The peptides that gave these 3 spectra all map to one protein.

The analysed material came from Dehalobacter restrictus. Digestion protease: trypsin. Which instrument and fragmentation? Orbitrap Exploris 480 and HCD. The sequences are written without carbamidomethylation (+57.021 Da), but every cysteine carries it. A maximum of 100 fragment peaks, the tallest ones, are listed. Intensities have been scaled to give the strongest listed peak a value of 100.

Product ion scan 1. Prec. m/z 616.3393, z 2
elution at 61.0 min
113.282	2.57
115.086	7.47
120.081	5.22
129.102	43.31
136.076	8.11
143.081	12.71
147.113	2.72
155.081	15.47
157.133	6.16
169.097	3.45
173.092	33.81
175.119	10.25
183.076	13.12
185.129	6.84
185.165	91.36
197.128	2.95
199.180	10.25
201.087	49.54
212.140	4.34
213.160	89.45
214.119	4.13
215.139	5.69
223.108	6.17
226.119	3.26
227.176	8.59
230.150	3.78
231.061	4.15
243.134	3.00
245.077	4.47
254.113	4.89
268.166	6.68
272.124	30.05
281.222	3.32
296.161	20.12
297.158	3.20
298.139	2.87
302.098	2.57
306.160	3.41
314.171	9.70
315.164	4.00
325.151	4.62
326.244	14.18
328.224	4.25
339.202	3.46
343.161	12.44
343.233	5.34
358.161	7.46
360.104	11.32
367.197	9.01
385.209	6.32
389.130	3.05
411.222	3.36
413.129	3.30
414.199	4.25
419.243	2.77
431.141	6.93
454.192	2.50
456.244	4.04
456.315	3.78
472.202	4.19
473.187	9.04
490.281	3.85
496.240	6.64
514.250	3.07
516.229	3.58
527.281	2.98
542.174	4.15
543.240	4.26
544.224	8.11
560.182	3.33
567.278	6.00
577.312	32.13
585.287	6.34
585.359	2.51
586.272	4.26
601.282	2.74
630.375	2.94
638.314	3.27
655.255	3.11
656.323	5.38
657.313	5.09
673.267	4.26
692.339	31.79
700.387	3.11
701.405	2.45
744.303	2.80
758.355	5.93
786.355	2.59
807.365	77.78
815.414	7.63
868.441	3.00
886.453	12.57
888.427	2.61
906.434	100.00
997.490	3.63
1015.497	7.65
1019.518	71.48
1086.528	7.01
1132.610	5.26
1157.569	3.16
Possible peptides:
#1 VLIVDDSAIMR	near certain, 99%
Fragment matches:
157.133,int(AI-CO)
175.119,y1
185.129,int(AI)
185.165,a2
199.180,int(LI-CO)
213.160,b2
227.176,int(LI)
231.061,int(DD)
306.160,y2
326.244,b3
389.130,int(DDSA)
419.243,y3
490.281,y4
577.312,y5
692.339,y6
807.365,y7
888.427,y8-H2O
906.434,y8
1019.518,y9
1132.610,y10

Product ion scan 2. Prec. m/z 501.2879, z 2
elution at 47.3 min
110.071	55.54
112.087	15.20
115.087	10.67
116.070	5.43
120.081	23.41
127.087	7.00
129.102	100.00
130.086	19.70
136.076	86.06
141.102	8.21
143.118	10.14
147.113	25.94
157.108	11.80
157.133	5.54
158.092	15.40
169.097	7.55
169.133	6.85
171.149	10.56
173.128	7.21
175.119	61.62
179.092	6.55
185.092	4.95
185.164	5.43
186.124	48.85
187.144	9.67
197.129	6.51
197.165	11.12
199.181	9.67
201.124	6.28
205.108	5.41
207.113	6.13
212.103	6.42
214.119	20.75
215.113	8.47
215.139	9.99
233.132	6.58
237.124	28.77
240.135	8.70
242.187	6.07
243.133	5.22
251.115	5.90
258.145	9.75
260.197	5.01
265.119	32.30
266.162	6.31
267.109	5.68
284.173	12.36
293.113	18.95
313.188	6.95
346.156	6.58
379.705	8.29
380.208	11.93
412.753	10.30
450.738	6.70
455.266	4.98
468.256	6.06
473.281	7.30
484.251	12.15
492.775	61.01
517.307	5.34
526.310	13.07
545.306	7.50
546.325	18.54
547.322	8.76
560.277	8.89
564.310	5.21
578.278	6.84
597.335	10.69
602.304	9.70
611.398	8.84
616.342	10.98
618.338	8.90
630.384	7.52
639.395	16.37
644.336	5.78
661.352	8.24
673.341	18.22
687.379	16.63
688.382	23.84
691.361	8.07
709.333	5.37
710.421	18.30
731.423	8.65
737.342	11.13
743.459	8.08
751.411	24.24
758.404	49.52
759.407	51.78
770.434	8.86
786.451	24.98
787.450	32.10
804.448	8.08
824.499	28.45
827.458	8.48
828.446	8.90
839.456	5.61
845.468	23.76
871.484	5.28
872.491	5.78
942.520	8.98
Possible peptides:
#1 RNLAAIMGR	near certain, 99%
Fragment matches:
112.087,R-NH3 immonium
157.108,y1-H2O
158.092,y1-NH3
175.119,y1
215.113,y2-NH3
346.156,y3-NH3
492.775,parent-NH3^2
526.310,b5
611.398,a6
618.338,y6
639.395,b6
731.423,y7
770.434,b7
827.458,b8
828.446,y8-NH3
845.468,y8

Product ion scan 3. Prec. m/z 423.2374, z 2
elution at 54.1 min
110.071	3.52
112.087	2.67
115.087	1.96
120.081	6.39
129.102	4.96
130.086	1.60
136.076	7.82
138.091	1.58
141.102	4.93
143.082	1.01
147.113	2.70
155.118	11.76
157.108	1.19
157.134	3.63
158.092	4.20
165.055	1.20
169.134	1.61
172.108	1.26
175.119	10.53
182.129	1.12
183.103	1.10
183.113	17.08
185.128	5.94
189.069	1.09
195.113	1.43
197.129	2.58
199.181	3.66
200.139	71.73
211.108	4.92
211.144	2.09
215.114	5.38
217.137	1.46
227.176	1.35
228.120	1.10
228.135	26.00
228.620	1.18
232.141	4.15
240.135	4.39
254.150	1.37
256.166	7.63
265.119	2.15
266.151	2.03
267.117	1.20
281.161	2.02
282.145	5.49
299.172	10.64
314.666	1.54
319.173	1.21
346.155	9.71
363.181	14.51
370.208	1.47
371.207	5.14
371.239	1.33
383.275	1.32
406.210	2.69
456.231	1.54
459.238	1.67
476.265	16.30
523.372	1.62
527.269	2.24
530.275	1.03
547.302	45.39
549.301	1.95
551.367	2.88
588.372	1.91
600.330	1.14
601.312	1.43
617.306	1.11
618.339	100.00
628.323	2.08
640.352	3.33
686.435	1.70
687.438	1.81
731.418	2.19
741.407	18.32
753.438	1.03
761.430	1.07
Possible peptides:
#1 NLAAIMGR	near certain, 99%
Fragment matches:
112.087,R-NH3 immonium
115.087,int(AA-CO)
143.082,int(AA)
157.108,y1-H2O
157.134,int(LA-CO)
158.092,y1-NH3
175.119,y1
185.128,int(LA)
189.069,int(MG)
200.139,a2
211.108,b2-NH3
215.114,y2-NH3
228.135,b2
232.141,y2
256.166,int(LAA)
281.161,b3-H2O
282.145,b3-NH3
299.172,b3
346.155,y3-NH3
363.181,y3
370.208,b4
459.238,y4-NH3
476.265,y4
530.275,y5-NH3
547.302,y5
601.312,y6-NH3
618.339,y6
731.418,y7

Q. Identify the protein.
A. Stage 0 sporulation protein A homolog (GQ588_13905, A0A857DL23).

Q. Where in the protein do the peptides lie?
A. VLIVDDSAIMR (4-14), RNLAAIMGR (15-23), NLAAIMGR (16-23).

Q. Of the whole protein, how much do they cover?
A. Covered: 20 of 121 residues = 17%.